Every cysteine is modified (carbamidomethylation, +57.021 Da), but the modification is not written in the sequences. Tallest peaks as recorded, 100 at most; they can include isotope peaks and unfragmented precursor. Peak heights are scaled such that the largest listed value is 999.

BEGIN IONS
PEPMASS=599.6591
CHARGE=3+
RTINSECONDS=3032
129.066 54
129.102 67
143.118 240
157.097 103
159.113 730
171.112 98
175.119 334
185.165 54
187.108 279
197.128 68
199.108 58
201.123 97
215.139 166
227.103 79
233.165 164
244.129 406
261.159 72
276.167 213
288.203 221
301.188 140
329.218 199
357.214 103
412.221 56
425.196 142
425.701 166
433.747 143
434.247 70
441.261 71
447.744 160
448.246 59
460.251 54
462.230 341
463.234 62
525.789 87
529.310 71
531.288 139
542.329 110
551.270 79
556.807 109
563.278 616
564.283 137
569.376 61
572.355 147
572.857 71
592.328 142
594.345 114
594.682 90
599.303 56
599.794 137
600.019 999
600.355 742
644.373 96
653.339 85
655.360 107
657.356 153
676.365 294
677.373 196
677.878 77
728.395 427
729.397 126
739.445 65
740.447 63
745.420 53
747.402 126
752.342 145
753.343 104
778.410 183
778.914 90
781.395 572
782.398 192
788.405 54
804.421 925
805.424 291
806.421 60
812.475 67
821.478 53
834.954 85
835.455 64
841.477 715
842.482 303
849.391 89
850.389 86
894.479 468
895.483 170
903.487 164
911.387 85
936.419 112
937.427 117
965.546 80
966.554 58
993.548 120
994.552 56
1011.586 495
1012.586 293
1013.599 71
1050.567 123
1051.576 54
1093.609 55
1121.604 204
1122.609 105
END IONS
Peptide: GAGVRPQDLVGAITGETR (0.99)
Precursor mass error: +0.8 ppm | Matched intensity: 36% | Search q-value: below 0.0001 | Species: Frankia alni
What each peak is:
| m/z | ion |
|---|---|
| 129.066 | b(2) |
| 175.119 | y(1) |
| 276.167 | y(2) |
| 441.261 | b(5) |
| 447.744 | b(9)²⁺ |
| 448.246 | b(9)²⁺ iso1 |
| 462.230 | y(4) |
| 463.234 | y(4) iso1 |
| 525.789 | b(11)²⁺ |
| 563.278 | y(5) |
| 564.283 | y(5) iso1 |
| 676.365 | y(6) |
| 677.373 | y(6) iso1 |
| 747.402 | y(7) |
| 781.395 | b(8) |
| 782.398 | b(8) iso1 |
| 804.421 | y(8) |
| 805.424 | y(8) iso1 |
| 806.421 | y(8) iso2 |
| 834.954 | y(16)²⁺ |
| 835.455 | y(16)²⁺ iso1 |
| 894.479 | b(9) |
| 895.483 | b(9) iso1 |
| 903.487 | y(9) |
| 993.548 | b(10) |
| 994.552 | b(10) iso1 |
| 1050.567 | b(11) |
| 1093.609 | a(12) |
| 1121.604 | b(12) |
| 1122.609 | b(12) iso1 |
Probable second peptide in the scan: SVGILADLQGPK (2+, m/z 599.35): b(2) 187.108, b(3) 244.129, y(3) 301.188, b(4) 357.214, y(5) 542.329, y(6) 657.356, y(7) 728.395, y(8) 841.477, y(10) 1011.586, b(11) 1051.576

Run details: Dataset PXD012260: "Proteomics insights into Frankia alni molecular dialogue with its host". The biological material was derived from Frankia alni ACN14a. Experimental condition: strain: ACN14a. Cleaved with trypsin. Which instrument? Q Exactive.